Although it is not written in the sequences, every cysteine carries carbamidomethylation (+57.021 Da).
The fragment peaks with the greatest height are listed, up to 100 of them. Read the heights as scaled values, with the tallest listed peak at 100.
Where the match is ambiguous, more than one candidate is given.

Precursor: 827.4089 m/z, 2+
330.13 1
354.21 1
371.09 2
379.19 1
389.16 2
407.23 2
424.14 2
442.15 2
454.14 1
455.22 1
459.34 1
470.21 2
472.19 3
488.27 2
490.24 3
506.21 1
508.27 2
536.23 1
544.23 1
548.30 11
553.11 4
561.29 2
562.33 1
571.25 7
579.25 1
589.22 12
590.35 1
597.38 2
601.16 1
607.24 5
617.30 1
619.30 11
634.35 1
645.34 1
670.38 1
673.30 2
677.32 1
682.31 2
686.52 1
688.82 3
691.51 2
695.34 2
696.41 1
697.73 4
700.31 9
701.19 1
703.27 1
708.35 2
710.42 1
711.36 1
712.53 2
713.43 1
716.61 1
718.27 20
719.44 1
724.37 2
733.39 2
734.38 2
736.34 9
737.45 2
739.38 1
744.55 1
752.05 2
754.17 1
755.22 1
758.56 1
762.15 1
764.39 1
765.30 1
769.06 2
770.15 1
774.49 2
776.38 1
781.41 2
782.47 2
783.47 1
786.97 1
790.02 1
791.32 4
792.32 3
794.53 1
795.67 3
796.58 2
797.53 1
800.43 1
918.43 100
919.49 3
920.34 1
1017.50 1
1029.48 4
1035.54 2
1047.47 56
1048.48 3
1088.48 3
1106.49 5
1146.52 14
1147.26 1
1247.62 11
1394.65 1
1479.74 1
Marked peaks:
548.30	y4+
619.30	y5+
734.38	y6+
918.43	y8+
1047.47	y9+
1146.52	y10+
1247.62	y11+
697.73	y12++
733.39	y13++
607.24	b6+
736.34	b7+
1035.54	b10+
1106.49	b11+
1029.48	y9-H2O+
688.82	y12-H2O++
724.37	y13-H2O++
490.24	b5-H2O+
589.22	b6-H2O+
718.27	b7-H2O+
1088.48	b11-H2O+
708.35	a7+
590.35	b6-H2O+ M+1
719.44	b7-H2O+ M+1
737.45	b7+ M+1
919.49	y8+ M+1
1048.48	y9+ M+1
Putative peptide: TSAFTVEPSDAPLYR
Certainty: almost certain, 99%
Modified residues: none; Elemental formula: C74H112N18O25; Explained intensity: 69%; Backbone bonds with an ion: 9 of 14; Measured neutral mass: 1652.803 Da; Stretches of unproven order: T1-S2, P8-S9, P12-R15

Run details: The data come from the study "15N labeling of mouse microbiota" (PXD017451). Stool protein extracted with SDS/urea buffer; day 0 light sample spiked 1:1 into each 15N-labelled sample; in-solution trypsin digestion; LC-MS/MS on LTQ Orbitrap Elite. Conditions of this sample: organism: Mus musculus gut microbiota; material: stool; treatment: 15N-labelled diet; mixture: labelled sample plus unlabelled day 0 reference. For digestion, trypsin was used. Instrument = LTQ Orbitrap Elite; fragmentation = CID. Fragment m/z values are accurate only to about 0.5.